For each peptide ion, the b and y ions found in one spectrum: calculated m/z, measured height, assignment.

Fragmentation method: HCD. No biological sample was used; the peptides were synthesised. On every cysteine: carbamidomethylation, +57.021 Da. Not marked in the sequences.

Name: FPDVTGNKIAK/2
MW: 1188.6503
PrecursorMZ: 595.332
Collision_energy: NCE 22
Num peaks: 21
147.113 13 y1
218.150 11 y2
245.128 13 b2
331.234 2 y3
360.155 15 b3
366.224 2 y7++
415.758 3 y8++
430.219 3 b8++
459.224 16 b4
473.272 22 y9++
486.761 2 b9++
521.798 100 y10++
560.271 6 b5
630.393 13 y6
731.441 31 y7
830.509 12 y8
859.431 5 b8
945.536 29 y9
972.515 8 b9
1042.589 4 y10
1043.552 13 b10

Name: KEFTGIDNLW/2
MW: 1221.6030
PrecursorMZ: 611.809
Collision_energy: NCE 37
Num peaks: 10
205.097 100 y1
258.145 13 b2
318.181 19 y2
405.213 13 b3
506.261 11 b4
563.282 23 b5
676.366 37 b6
791.393 45 b7
905.436 63 b8
1018.520 17 b9

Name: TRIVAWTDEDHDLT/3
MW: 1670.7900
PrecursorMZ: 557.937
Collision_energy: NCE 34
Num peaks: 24
120.066 34 y1
186.124 1 b3++
233.150 1 y2
235.658 1 b4++
258.156 10 b2
271.176 1 b5++
364.216 4 b6++
371.240 12 b3
414.740 1 b7++
470.309 32 b4
485.235 9 y4
541.346 100 b5
600.262 6 y5
662.818 6 b11++
720.331 38 b12++
727.425 37 b6
729.305 5 y6
776.873 2 b13++
828.473 3 b7
844.332 15 y7
943.500 6 b8
945.380 11 y8
1072.542 2 b9
1187.569 7 b10

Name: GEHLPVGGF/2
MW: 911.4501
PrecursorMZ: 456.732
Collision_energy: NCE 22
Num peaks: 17
166.086 100 y1
223.108 48 y2
267.637 1 b5++
280.129 37 y3
317.171 1 b6++
324.130 13 b3
345.682 1 b7++
374.193 9 b8++
379.198 2 y4
437.214 52 b4
476.250 11 y5
534.267 6 b5
589.334 1 y6
633.336 70 b6
690.357 43 b7
726.393 1 y7
747.378 74 b8